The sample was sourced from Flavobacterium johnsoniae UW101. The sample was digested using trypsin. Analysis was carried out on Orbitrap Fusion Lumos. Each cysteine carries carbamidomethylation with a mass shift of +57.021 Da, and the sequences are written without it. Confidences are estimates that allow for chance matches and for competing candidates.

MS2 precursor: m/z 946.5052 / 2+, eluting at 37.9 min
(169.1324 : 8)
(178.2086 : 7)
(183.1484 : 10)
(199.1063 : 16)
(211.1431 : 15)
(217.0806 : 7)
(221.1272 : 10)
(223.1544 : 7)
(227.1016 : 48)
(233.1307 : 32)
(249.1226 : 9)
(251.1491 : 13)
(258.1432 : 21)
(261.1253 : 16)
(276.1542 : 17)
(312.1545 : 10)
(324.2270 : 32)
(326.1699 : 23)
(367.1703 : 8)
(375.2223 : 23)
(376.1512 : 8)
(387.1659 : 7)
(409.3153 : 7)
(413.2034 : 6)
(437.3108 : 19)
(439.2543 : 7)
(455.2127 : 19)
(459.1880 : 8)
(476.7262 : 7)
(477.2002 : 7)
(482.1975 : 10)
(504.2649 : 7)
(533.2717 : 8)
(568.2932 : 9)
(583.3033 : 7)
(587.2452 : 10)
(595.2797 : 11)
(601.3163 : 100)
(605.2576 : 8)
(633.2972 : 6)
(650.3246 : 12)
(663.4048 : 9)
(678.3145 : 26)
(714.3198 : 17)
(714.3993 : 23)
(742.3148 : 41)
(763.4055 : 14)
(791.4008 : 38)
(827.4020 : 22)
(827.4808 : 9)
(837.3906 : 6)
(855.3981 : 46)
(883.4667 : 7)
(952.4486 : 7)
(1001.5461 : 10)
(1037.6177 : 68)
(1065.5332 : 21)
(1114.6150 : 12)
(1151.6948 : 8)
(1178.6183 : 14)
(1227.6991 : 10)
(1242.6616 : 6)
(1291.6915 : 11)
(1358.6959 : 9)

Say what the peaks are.
276.1542 → y2 +EK
375.2223 → y3 +V
504.2649 → y4 +E
601.3163 → y5 +P
714.3993 → y6 +L
827.4808 → y7 +I
1037.6177 → y9 +PI
261.1253 → b2 +M[Oxidation]I
376.1512 → b3 +D
477.2002 → b4 +T
605.2576 → b5 +Q
742.3148 → b6 +H
855.3981 → b7 +L
952.4486 → b8 +P
476.7262 → b8++
1065.5332 → b9 +I
533.2717 → b9++
1178.6183 → b10 +I
1291.6915 → b11 +L
258.1432 → y2-H2O
583.3033 → y5-H2O
312.1545 → b3-CH4SO
413.2034 → b4-CH4SO
459.1880 → b4-H2O
587.2452 → b5-H2O
678.3145 → b6-CH4SO
791.4008 → b7-CH4SO
837.3906 → b7-H2O
1114.6150 → b10-CH4SO
1227.6991 → b11-CH4SO
233.1307 → a2
714.3198 → a6
827.4020 → a7
183.1484 → internal LP-CO
199.1063 → internal PE-CO
211.1431 → internal LP
217.0806 → internal DT
223.1544 → internal HL-CO
227.1016 → internal PE
251.1491 → internal HL
324.2270 → internal LPI
326.1699 → internal PEV
367.1703 → internal TQH
437.3108 → internal LPII
439.2543 → internal LPEV
455.2127 → internal PEVE
482.1975 → internal DTQH
663.4048 → internal PIILPE

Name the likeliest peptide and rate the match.
M[Oxidation]IDTQHLPIILPEVEK (99%)